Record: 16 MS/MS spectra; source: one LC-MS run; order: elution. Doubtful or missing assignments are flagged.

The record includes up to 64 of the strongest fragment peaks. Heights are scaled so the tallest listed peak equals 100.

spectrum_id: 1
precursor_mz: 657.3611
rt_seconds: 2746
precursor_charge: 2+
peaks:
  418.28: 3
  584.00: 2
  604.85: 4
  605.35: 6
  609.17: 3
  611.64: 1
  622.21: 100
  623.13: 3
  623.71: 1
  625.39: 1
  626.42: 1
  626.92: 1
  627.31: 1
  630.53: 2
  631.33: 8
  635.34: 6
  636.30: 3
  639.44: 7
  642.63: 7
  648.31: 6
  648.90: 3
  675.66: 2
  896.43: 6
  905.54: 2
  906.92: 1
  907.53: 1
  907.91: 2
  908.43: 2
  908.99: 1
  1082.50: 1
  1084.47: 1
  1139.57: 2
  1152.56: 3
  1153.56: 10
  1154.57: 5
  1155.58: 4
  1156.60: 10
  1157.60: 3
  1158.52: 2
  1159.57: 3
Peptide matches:
1. [+304.2071]-ITATGNNYR: very likely, 90%
Modifications: a TMTpro tag on the N-terminus
Theoretical neutral mass: 1312.7060 Da
Precursor mass error: +1.3 ppm
Matched intensity: 9%
Bond coverage: 1 of 8
Organism: Streptomyces formicae
Order not shown by the fragments: T2-R9
Peak identities: y(8) 896.43, b(1) 418.28, y(5)-18 605.35, precursor-18^2+ 648.31

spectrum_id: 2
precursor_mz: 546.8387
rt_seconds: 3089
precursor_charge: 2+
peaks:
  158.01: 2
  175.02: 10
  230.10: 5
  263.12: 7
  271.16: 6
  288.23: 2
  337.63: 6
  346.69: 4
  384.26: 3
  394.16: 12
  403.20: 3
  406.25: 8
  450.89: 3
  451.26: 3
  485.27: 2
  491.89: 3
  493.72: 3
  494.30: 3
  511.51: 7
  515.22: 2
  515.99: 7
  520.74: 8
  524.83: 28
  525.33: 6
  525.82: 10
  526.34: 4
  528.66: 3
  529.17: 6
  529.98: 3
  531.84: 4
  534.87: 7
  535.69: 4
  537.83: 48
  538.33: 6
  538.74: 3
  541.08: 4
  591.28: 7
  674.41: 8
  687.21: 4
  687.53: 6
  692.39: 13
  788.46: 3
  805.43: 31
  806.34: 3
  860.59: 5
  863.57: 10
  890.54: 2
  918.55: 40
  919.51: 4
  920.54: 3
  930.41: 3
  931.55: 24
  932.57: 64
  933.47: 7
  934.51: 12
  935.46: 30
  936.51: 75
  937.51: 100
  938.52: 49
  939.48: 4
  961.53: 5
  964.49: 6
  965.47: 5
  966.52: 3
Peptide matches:
1. [+304.2071]-TGQTLLR: near certain, 98%
Modifications: a TMTpro tag on the N-terminus
Theoretical neutral mass: 1091.6623 Da
Precursor mass error: +0.5 ppm
Matched intensity: 25%
Bond coverage: 5 of 6
Order not shown by the fragments: G2-Q3
Peak identities: y(1) 175.02, y(2) 288.23, b(1) 406.25, b(3) 591.28, b(4) 692.39, b(5) 805.43, b(6) 918.55, y(2)-17 271.16, y(3)-17 384.26, y(4)-17 485.27, b(4)-18 674.41, b(5)-17 788.46, a(6) 890.54, precursor-18^2+ 537.83, b(5) iso1 806.34, b(6) iso1 919.51

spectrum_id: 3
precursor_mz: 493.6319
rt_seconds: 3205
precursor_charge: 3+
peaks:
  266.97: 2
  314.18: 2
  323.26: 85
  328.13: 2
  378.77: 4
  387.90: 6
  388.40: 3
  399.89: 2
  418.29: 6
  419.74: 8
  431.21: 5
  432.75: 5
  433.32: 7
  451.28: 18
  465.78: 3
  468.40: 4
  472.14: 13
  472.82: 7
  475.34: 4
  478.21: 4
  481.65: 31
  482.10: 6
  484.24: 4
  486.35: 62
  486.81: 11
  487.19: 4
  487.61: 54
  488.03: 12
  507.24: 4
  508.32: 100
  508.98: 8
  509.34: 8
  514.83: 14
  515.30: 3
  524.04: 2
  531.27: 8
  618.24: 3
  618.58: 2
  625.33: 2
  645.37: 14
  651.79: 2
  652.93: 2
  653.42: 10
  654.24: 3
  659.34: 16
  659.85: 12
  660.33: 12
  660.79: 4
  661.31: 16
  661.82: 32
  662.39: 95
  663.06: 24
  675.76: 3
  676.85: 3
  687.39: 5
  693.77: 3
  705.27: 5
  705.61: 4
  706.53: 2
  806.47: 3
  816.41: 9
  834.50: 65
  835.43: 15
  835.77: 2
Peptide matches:
1. [+304.2071]-LLSSEHGK[+304.2071]: near certain, 99%
Modifications: a TMTpro tag on the N-terminus and a TMTpro tag on K8
Theoretical neutral mass: 1477.8750 Da
Precursor mass error: -0.7 ppm
Matched intensity: 53%
Bond coverage: 6 of 7
Organism: Streptomyces formicae
Order not shown by the fragments: L2-S3
Peak identities: y(1) 451.28, y(2) 508.32, y(3) 645.37, y(3)^2+ 323.26, y(4)^2+ 387.90, y(5)^2+ 431.21, b(1) 418.29, b(5) 834.50, b(6)^2+ 486.35, b(7)^2+ 514.83, y(1)-18 433.32, b(4)-18 687.39, b(5)-18 816.41, y(7)^2+ or b(2) 531.27, precursor-18^3+ 487.61, b(5) iso1 835.43

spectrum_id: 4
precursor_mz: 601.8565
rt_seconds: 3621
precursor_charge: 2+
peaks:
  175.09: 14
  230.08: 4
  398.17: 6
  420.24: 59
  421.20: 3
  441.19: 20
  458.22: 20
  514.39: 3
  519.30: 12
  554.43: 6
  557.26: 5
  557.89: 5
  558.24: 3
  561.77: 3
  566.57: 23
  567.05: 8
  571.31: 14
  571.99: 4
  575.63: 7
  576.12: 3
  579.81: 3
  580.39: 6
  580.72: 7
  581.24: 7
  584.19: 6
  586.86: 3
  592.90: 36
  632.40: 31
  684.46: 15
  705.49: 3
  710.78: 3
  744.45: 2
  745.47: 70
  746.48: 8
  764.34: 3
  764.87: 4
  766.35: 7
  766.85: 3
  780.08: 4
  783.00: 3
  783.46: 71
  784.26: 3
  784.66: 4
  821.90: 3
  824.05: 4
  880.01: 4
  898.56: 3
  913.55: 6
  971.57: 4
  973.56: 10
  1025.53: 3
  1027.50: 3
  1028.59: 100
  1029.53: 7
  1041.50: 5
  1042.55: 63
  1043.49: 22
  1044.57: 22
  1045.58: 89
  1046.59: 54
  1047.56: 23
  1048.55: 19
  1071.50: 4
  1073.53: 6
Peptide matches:
1. [+304.2071]-DVILPADR: near certain, 99%
Modifications: a TMTpro tag on the N-terminus
Theoretical neutral mass: 1201.6991 Da
Precursor mass error: -0.6 ppm
Matched intensity: 50%
Bond coverage: 6 of 7
Organism: Streptomyces formicae
Order not shown by the fragments: P5-A6
Peak identities: y(1) 175.09, y(4) 458.22, y(5) 571.31, y(6) 684.46, y(7) 783.46, b(1) 420.24, b(2) 519.30, b(3) 632.40, b(4) 745.47, b(6) 913.55, b(7) 1028.59, y(4)-17 441.19, y(7)-17 766.35, precursor-18^2+ 592.90, b(1) iso1 421.20, b(4) iso1 746.48, b(7) iso1 1029.53

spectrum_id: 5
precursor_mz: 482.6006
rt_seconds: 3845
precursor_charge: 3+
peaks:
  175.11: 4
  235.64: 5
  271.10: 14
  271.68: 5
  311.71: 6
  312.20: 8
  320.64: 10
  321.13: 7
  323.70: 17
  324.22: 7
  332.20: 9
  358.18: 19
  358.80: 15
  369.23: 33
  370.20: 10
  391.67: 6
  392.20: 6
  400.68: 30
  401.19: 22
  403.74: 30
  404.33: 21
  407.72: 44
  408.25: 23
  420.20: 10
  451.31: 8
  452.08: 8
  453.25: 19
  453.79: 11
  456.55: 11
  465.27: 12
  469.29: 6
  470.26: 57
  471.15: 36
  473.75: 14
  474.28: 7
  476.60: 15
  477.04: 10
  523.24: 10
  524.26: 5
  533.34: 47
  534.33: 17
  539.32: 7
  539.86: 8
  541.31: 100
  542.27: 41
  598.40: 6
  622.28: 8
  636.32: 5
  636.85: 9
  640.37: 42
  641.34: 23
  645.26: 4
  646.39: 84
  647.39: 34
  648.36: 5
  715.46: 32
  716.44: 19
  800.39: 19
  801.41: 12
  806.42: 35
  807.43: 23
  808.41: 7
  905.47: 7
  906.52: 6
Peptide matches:
1. [+304.2071]-DLLC[+57.0215]VATGHR: near certain, 99%
Modifications: a TMTpro tag on the N-terminus and carbamidomethylation on C4
Theoretical neutral mass: 1444.7781 Da
Precursor mass error: +1.3 ppm
Matched intensity: 62%
Bond coverage: 9 of 9
Organism: Streptomyces formicae
Order not shown by the fragments: none
Peak identities: y(1) 175.11, y(2) 312.20, y(3) 369.23, y(4) 470.26, y(4)^2+ 235.64, y(5) 541.31, y(5)^2+ 271.10, y(6) 640.37, y(6)^2+ 320.64, y(7) 800.39, y(7)^2+ 400.68, b(1) 420.20, b(2) 533.34, b(3) 646.39, b(4) 806.42, b(5) 905.47, b(7)^2+ 539.32, b(9)^2+ 636.32, y(5)-18 523.24, y(6)-18^2+ 311.71, y(7)-18^2+ 391.67, b(5)^2+ or y(4)-17 453.25, precursor-18^3+ 476.60, y(3) iso1 370.20, b(2) iso1 534.33, y(5) iso1 542.27, y(6) iso1 641.34, b(3) iso1 647.39, y(7) iso1 801.41, b(4) iso1 807.43

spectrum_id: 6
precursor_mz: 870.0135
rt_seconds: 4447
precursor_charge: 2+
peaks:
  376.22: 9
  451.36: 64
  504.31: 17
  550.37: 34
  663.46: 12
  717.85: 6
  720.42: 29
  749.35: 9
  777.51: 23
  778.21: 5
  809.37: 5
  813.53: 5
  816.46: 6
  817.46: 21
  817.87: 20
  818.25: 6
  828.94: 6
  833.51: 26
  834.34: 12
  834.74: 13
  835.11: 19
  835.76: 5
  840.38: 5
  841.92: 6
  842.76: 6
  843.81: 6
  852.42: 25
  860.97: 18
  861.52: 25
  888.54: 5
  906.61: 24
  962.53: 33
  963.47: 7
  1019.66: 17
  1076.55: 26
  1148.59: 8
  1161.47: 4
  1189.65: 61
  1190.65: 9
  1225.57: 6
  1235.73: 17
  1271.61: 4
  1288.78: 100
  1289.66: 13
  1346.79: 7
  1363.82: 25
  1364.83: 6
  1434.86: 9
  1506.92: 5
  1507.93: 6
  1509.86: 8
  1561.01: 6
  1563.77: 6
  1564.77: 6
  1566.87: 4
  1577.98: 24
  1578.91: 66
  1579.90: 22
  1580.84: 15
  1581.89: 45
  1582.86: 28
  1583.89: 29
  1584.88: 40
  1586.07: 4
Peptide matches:
1. [+304.2071]-AQSEIENLVK[+304.2071]: near certain, 99%
Modifications: a TMTpro tag on the N-terminus and a TMTpro tag on K10
Theoretical neutral mass: 1738.0122 Da
Precursor mass error: +0.1 ppm
Matched intensity: 54%
Bond coverage: 9 of 9
Organism: Streptomyces formicae
Order not shown by the fragments: none
Peak identities: y(1) 451.36, y(2) 550.37, y(3) 663.46, y(4) 777.51, y(5) 906.61, y(6) 1019.66, y(7) 1148.59, y(8) 1235.73, y(9) 1363.82, b(1) 376.22, b(2) 504.31, b(4) 720.42, b(5) 833.51, b(6) 962.53, b(7) 1076.55, b(8) 1189.65, b(9) 1288.78, y(5)-18 888.54, y(9)-17 1346.79, b(5)-17 816.46, b(9)-17 1271.61, precursor-18^2+ 860.97, b(5) iso1 834.34, b(6) iso1 963.47, b(8) iso1 1190.65, b(9) iso1 1289.66, y(9) iso1 1364.83

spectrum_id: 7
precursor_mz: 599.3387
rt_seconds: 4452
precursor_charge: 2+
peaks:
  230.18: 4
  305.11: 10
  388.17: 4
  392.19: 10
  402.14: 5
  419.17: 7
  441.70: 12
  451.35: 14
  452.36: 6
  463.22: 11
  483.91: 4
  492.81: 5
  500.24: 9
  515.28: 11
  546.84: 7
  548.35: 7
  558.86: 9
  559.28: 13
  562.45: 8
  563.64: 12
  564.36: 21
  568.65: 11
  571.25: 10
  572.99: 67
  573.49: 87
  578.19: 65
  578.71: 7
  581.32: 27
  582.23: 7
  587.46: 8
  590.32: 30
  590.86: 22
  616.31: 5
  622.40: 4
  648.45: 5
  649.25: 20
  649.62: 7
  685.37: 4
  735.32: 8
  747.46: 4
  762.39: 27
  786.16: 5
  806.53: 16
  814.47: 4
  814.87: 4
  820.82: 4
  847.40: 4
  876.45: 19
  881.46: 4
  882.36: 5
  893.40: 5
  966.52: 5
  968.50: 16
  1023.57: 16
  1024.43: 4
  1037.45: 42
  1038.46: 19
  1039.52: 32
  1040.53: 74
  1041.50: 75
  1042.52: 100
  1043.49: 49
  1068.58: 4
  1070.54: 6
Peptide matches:
1. [+304.2071]-SAWINFR: very likely, 90%
Modifications: a TMTpro tag on the N-terminus
Theoretical neutral mass: 1196.6627 Da
Precursor mass error: +0.1 ppm
Matched intensity: 16%
Bond coverage: 6 of 6
Organism: Streptomyces formicae
Order not shown by the fragments: none
Peak identities: y(5) 735.32, y(6) 806.53, b(1) 392.19, b(2) 463.22, b(3) 649.25, b(4) 762.39, b(5) 876.45, b(6) 1023.57, y(2)-17 305.11, y(3)-17 419.17, precursor-18^2+ 590.32, b(6) iso1 1024.43

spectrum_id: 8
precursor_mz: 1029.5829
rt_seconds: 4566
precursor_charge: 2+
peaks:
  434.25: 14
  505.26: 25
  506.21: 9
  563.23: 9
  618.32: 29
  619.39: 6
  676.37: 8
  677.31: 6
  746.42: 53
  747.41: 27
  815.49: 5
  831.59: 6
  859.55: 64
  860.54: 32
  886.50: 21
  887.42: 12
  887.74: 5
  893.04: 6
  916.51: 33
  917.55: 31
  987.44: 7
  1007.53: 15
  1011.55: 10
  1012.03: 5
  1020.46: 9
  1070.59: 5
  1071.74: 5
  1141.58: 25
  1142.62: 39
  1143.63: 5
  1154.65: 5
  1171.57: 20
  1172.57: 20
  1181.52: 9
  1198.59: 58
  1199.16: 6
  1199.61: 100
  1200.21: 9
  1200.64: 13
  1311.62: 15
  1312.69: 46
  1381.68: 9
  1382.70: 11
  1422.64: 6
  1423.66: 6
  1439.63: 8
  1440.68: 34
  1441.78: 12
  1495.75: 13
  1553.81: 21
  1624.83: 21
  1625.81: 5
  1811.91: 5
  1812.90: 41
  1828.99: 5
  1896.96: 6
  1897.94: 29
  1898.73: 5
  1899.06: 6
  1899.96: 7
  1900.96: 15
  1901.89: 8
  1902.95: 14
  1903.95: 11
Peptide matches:
1. [+304.2071]-EALQIGPGTPIITTDAR with an M+1 precursor: very likely, 90%
Modifications: a TMTpro tag on the N-terminus
Theoretical neutral mass: 2056.1489 Da
Matched intensity: 47%
Bond coverage: 11 of 16
Order not shown by the fragments: P7-G8, P10-I11, T13-D15, A16-R17
Peak identities: y(5) 563.23, y(6) 676.37, y(8) 886.50, y(9) 987.44, y(11) 1141.58, y(12) 1198.59, y(13) 1311.62, y(14) 1439.63, b(1) 434.25, b(2) 505.26, b(3) 618.32, b(4) 746.42, b(5) 859.55, b(6) 916.51, b(8) 1070.59, b(9) 1171.57, b(11) 1381.68, b(15) 1811.91, y(12)-17 1181.52, y(14)-17 1422.64, b(9)-17 1154.65, a(5) 831.59, b(2) iso1 506.21, b(3) iso1 619.39, b(4) iso1 747.41, b(5) iso1 860.54, y(8) iso1 887.42, y(14)-17 iso1 1423.66

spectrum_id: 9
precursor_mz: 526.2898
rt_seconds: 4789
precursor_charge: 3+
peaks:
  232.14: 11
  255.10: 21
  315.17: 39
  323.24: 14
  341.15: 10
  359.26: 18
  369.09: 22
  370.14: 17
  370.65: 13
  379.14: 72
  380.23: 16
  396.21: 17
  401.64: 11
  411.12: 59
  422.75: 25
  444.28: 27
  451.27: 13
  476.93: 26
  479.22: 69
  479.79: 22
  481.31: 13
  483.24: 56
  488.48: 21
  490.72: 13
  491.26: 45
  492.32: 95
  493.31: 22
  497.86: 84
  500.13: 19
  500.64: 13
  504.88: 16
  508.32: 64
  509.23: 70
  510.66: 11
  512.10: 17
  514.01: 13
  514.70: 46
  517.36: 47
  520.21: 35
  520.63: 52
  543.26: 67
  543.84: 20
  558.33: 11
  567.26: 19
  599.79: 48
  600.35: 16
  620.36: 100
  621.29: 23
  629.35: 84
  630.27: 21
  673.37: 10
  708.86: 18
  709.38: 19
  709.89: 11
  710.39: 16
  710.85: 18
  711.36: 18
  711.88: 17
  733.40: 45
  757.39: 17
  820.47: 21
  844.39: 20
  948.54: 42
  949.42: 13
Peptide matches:
1. [+304.2071]-WELSQHLFGR: near certain, 99%
Modifications: a TMTpro tag on the N-terminus
Theoretical neutral mass: 1575.8483 Da
Precursor mass error: -0.4 ppm
Matched intensity: 48%
Bond coverage: 8 of 9
Organism: Streptomyces formicae
Order not shown by the fragments: G9-R10
Peak identities: y(2) 232.14, y(4) 492.32, y(5) 629.35, y(5)^2+ 315.17, y(6) 757.39, y(7) 844.39, y(7)^2+ 422.75, y(8)^2+ 479.22, b(1) 491.26, b(2) 620.36, b(3) 733.40, b(4) 820.47, b(5) 948.54, b(6)^2+ 543.26, b(7)^2+ 599.79, b(8)^2+ 673.37, y(3) or y(6)^2+ 379.14, precursor-18^3+ 520.63, y(4) iso1 493.31, b(2) iso1 621.29, y(5) iso1 630.27, b(5) iso1 949.42

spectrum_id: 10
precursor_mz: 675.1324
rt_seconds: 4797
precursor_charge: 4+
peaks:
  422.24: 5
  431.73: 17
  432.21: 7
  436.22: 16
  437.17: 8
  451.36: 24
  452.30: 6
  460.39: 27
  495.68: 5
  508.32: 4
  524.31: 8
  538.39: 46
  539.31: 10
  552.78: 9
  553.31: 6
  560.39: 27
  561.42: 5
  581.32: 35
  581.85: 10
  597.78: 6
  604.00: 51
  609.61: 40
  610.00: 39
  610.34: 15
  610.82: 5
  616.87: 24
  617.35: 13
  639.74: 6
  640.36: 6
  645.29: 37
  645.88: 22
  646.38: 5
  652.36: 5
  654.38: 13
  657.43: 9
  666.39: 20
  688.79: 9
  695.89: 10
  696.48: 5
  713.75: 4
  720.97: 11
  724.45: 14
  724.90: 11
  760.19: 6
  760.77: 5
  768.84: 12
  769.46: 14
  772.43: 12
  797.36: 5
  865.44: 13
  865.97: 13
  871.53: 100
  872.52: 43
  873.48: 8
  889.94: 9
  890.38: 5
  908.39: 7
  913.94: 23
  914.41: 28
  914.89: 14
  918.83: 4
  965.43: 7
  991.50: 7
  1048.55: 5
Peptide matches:
1. [+304.2071]-AALPDVPPIESAAGGGAGPNLSK[+304.2071]: near certain, 99%
Modifications: a TMTpro tag on the N-terminus and a TMTpro tag on K23
Theoretical neutral mass: 2696.4994 Da
Precursor mass error: +0.4 ppm
Matched intensity: 46%
Bond coverage: 12 of 22
Organism: Streptomyces formicae
Order not shown by the fragments: A1-L3, P8-E10, G14-A17, G18-L21
Peak identities: y(1) 451.36, y(2) 538.39, y(6)^2+ 460.39, y(10)^2+ 581.32, y(11)^2+ 616.87, y(12)^2+ 652.36, y(13)^2+ 695.89, y(16)^2+ 865.44, y(17)^2+ 914.41, b(3) 560.39, b(4) 657.43, b(5) 772.43, b(6) 871.53, b(13)^2+ 768.84, b(17)^2+ 889.94, b(12)-18^2+ 724.45, y(1) iso1 452.30, y(2) iso1 539.31, b(3) iso1 561.42, b(6) iso1 872.52

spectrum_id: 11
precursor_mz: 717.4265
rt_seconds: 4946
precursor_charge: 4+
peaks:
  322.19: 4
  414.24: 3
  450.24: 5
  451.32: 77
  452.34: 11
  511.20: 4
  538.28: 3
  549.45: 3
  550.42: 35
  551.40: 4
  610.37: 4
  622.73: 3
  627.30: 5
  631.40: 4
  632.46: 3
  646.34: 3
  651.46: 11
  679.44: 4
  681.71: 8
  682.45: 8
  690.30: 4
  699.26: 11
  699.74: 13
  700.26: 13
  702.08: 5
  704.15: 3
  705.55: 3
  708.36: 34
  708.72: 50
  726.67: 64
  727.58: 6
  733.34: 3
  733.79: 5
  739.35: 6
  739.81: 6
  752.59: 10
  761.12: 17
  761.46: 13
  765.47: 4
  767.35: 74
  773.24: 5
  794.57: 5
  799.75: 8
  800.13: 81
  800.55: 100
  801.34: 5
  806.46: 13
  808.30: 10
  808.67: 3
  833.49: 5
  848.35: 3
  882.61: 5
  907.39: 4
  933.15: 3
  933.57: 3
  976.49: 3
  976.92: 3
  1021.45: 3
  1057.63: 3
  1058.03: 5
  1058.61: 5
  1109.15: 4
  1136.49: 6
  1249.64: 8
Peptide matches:
1. [+304.2071]-LVNLQFK[+304.2071]PSGATSYTTVK[+304.2071]: near certain, 99%
Modifications: a TMTpro tag on the N-terminus, a TMTpro tag on K7 and a TMTpro tag on K18
Theoretical neutral mass: 2865.6786 Da
Precursor mass error: -0.6 ppm
Matched intensity: 32%
Bond coverage: 8 of 17
Organism: Streptomyces formicae
Order not shown by the fragments: L1-N3, L4-K7, P8-A11, S13-Y14
Peak identities: y(1) 451.32, y(2) 550.42, y(3) 651.46, y(4) 752.59, y(11)^2+ 708.36, b(3) 631.40, b(7)^2+ 726.67, b(11)^2+ 882.61, b(12)^2+ 933.15, y(11)-18^2+ 699.26, y(1) iso1 452.34, y(2) iso1 551.40

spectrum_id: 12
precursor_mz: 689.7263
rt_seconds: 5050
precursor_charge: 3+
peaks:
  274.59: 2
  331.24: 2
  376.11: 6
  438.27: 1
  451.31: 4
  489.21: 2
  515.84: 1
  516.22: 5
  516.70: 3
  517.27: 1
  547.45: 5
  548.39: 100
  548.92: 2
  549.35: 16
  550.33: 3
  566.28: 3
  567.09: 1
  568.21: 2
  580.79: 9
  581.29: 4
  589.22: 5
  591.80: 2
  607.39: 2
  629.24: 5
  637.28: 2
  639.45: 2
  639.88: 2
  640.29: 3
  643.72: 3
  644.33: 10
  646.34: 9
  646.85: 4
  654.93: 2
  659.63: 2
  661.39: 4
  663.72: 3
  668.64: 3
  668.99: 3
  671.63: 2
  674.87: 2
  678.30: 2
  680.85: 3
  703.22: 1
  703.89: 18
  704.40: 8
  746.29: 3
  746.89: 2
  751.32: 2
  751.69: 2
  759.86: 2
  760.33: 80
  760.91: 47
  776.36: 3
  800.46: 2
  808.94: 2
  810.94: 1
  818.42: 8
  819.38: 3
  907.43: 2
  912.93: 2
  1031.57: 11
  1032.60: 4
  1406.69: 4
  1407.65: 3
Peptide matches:
1. [+304.2071]-IVDSVGGVEMDIPK[+304.2071]: near certain, 99%
Modifications: a TMTpro tag on the N-terminus and a TMTpro tag on K14
Theoretical neutral mass: 2066.1579 Da
Precursor mass error: -0.4 ppm
Matched intensity: 60%
Bond coverage: 7 of 13
Organism: Streptomyces formicae
Order not shown by the fragments: I1-V5, G6-V8
Peak identities: y(1) 451.31, y(2) 548.39, y(3) 661.39, b(5) 818.42, b(8) 1031.57, b(8)^2+ 516.22, b(9)^2+ 580.79, b(10)^2+ 646.34, b(11) 1406.69, b(11)^2+ 703.89, b(12)^2+ 760.33, y(3)-17 644.33, b(5) iso1 819.38, b(8) iso1 1032.60, b(11) iso1 1407.65

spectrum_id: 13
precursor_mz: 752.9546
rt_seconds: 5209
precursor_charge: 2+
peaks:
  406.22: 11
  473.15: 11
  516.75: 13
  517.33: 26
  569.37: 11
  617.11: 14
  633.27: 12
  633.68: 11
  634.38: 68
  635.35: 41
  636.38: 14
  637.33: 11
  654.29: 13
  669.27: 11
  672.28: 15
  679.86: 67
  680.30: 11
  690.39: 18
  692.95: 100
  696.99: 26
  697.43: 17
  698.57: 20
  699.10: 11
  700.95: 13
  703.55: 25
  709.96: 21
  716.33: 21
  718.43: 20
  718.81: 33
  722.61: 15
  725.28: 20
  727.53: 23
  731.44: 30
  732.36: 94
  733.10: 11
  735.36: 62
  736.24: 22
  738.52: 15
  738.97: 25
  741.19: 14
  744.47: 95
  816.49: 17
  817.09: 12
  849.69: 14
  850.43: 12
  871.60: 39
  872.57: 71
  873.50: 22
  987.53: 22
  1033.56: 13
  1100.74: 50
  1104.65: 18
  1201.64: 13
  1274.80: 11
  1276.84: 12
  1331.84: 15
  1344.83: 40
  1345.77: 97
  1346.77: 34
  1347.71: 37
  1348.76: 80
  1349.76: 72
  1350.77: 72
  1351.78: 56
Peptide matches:
1. [+304.2071]-TLDLTLAAVAGR: very likely, 90%
Modifications: a TMTpro tag on the N-terminus
Theoretical neutral mass: 1503.8945 Da
Precursor mass error: +0.1 ppm
Matched intensity: 7%
Bond coverage: 3 of 11
Organism: Streptomyces formicae
Order not shown by the fragments: L2-D3, L4-A7, A8-R12
Peak identities: y(5) 473.15, y(9) 871.60, b(1) 406.22, b(3) 634.38

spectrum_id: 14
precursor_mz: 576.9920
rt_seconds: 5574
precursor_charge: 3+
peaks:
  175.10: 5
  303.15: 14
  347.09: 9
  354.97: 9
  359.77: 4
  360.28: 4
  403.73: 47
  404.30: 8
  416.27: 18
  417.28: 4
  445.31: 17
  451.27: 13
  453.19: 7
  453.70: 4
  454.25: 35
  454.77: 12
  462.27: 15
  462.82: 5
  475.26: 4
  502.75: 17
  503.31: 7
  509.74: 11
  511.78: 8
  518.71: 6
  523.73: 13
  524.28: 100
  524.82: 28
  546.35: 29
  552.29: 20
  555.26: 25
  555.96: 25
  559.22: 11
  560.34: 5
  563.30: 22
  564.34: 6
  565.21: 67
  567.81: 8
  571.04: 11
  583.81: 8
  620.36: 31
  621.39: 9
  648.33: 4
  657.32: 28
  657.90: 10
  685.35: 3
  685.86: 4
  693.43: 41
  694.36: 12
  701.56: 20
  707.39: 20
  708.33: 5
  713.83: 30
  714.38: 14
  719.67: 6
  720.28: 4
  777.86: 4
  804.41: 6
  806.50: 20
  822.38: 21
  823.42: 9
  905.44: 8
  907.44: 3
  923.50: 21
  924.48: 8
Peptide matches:
1. [+304.2071]-AVAFLTDSGFLQR: near certain, 99%
Modifications: a TMTpro tag on the N-terminus
Theoretical neutral mass: 1727.9531 Da
Precursor mass error: +0.6 ppm
Matched intensity: 53%
Bond coverage: 10 of 12
Order not shown by the fragments: A1-V2, A3-F4
Peak identities: y(1) 175.10, y(2) 303.15, y(3) 416.27, y(4) 563.30, y(5) 620.36, y(6) 707.39, y(7) 822.38, y(8) 923.50, y(8)^2+ 462.27, y(9)^2+ 518.71, b(2) 475.26, b(4) 693.43, b(5) 806.50, b(6) 907.44, b(6)^2+ 454.25, b(7)^2+ 511.78, b(8)^2+ 555.26, b(10)^2+ 657.32, b(11)^2+ 713.83, b(12)^2+ 777.86, y(7)-18 804.41, y(8)-18 905.44, y(8)-18^2+ 453.19, y(9)-18^2+ 509.74, b(6)-18^2+ 445.31, b(7)-18^2+ 502.75, b(10)-18^2+ 648.33, b(3) or y(4)-17 546.35, precursor-18^3+ 571.04, y(3) iso1 417.28, y(4) iso1 564.34, y(5) iso1 621.39, b(4) iso1 694.36, y(6) iso1 708.33, y(7) iso1 823.42, y(8) iso1 924.48

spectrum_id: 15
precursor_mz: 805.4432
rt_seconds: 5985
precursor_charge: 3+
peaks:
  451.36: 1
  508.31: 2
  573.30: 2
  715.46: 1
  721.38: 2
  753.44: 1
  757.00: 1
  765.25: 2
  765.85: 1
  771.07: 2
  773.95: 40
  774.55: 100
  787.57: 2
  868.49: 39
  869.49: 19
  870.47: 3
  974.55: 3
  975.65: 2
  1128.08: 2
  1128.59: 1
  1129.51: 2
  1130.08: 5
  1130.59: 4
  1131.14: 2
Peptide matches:
1. [+304.2071]-ALTYDPGRFDAAFAGLLGVR: toss-up, 60%
Peak identities: y(10) 974.55, y(15)^2+ 773.95, b(5) 868.49, b(5) iso1 869.49, y(10) iso1 975.65

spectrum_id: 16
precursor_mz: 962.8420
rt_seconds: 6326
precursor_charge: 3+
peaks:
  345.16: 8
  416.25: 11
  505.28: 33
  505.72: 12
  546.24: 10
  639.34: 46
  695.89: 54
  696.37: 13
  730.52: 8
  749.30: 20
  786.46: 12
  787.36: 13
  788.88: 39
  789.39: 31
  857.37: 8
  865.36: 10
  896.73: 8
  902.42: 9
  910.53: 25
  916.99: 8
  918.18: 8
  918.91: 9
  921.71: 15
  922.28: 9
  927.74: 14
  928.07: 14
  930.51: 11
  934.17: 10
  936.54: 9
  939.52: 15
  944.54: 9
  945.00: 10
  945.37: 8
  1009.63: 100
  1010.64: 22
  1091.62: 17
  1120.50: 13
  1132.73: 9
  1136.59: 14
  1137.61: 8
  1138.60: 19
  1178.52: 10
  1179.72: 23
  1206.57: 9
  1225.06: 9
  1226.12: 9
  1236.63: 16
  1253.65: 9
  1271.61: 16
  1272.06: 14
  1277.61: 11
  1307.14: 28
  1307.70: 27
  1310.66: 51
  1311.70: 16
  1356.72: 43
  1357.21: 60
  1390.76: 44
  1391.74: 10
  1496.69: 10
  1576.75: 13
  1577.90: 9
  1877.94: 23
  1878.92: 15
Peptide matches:
1. [+304.2071]-TATASELIDALWGDEPPSQALAAVR: very likely, 90%
Modifications: a TMTpro tag on the N-terminus
Theoretical neutral mass: 2885.5095 Da
Precursor mass error: -1.9 ppm
Matched intensity: 63%
Bond coverage: 14 of 24
Organism: Streptomyces formicae
Order not shown by the fragments: T1-E6, P16-A20
Peak identities: y(3) 345.16, y(4) 416.25, y(10) 1009.63, y(10)^2+ 505.28, y(11) 1138.60, y(12) 1253.65, y(13) 1310.66, y(14) 1496.69, y(14)^2+ 749.30, b(6) 865.36, b(8) 1091.62, b(9) 1206.57, b(10) 1277.61, b(10)^2+ 639.34, b(11) 1390.76, b(11)^2+ 695.89, b(12) 1576.75, b(12)^2+ 788.88, b(15) 1877.94, b(15)^2+ 939.52, b(20)^2+ 1179.72, b(22)^2+ 1271.61, b(23)^2+ 1307.14, b(24)^2+ 1356.72, b(15)-18^2+ 930.51, y(12)-17 or b(21)^2+ 1236.63, y(10) iso1 1010.64, y(13) iso1 1311.70, b(11) iso1 1391.74, b(12) iso1 1577.90, b(15) iso1 1878.92

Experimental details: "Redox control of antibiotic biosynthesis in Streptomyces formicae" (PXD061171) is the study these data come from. The sample was sourced from Streptomyces formicae. The sample: material: whole-cell biomass; medium: SFM agar; time: 5 days growth. Digestion of the proteins employed trypsin. The peptide ions were fragmented by CID; the mass spectrometer was Orbitrap Eclipse. Fragment masses are of low resolution, good to about 0.5 m/z.